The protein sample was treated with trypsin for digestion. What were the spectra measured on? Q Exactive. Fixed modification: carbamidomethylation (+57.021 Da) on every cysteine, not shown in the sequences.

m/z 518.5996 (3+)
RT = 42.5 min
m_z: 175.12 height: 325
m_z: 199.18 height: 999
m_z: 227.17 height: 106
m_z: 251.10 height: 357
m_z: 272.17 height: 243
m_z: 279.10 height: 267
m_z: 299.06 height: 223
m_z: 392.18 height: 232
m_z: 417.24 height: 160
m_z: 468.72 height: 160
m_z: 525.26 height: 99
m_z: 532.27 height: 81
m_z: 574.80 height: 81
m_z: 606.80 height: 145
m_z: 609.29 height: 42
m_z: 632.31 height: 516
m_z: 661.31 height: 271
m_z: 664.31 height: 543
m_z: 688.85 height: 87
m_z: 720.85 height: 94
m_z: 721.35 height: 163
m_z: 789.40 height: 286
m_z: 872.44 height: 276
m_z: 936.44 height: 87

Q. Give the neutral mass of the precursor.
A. Result 1552.777 Da; calc: (m/z − 1.00728) × 3.

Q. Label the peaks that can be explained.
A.
175.12  y1
199.18  a2
227.17  b2
251.10  int DY-CO
279.10  int DY
392.18  int LDY
417.24  y3
468.72  y7(2+)
525.26  y8(2+)
532.27  y4
574.80  y9-CH4SO(2+)
606.80  y9(2+)
632.31  y10-CH4SO(2+)
661.31  y5
664.31  y10(2+)
688.85  y11-CH4SO(2+)
720.85  y11(2+)
721.35  y11(2+) iso1
789.40  y6
872.44  y7-CH4SO
936.44  y7

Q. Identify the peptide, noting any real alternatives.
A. LLDYLM(+15.99)KEDIER
Estimated confidence: 99%